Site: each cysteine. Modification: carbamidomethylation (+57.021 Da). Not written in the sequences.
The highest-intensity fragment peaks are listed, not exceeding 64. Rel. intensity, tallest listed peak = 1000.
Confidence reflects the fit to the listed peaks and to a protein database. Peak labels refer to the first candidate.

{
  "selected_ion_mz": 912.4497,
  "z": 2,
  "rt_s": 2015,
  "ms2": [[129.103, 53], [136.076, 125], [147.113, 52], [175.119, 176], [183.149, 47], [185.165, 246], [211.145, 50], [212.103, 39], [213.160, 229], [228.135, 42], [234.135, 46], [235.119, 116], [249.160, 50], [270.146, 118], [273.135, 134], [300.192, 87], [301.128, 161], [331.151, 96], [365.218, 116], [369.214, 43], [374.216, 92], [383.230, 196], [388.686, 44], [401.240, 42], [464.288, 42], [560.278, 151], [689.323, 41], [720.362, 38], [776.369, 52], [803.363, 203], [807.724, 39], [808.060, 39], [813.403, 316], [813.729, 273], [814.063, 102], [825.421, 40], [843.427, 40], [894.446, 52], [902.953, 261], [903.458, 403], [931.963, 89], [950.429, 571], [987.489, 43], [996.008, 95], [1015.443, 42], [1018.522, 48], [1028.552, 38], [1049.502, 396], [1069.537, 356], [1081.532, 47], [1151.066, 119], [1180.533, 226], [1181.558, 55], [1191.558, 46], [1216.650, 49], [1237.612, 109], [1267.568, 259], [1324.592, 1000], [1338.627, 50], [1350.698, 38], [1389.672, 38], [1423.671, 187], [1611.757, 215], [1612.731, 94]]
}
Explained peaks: y1+ +R at 175.119, y3+ +AQ at 374.216, y5+ +GE at 560.278, y6+ +E at 689.323, y7+ +N at 803.363, y8+ +F at 950.429, y9+ +V at 1049.502, y10+ +M at 1180.533, y11+ +S at 1267.568, y12+ +G at 1324.592, y13+ +V at 1423.671, y15+ +ST at 1611.757, b2+ +LV at 213.160, b3+ +S at 300.192, b4+ +T at 401.240, b4-H2O+ at 383.230, a2+ at 185.165, prec-H2O++ at 903.458
Suggested sequence: LVSTVGSMVFNEGEAQR, probability 99%
Mods: none
Formula: C77H126N22O27S
Theoretical neutral mass: 1822.8883 Da
Error: -1.9 ppm
Explained intensity: 54%
Backbone bonds with an ion: 13 of 16
Species: Homo sapiens
Observed mass: 1822.885 Da
Order not shown by the fragments: L1-V2, G13-E14, A15-Q16

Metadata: The sample material stems from Homo sapiens. The sample: run type: fraction series; strain: Hep3B; material: cells; health: hepatocellular carcinoma; method: Q Exactive, data-dependent LC-MS/MS; fraction: fraction 11. Method used for fragmentation: HCD.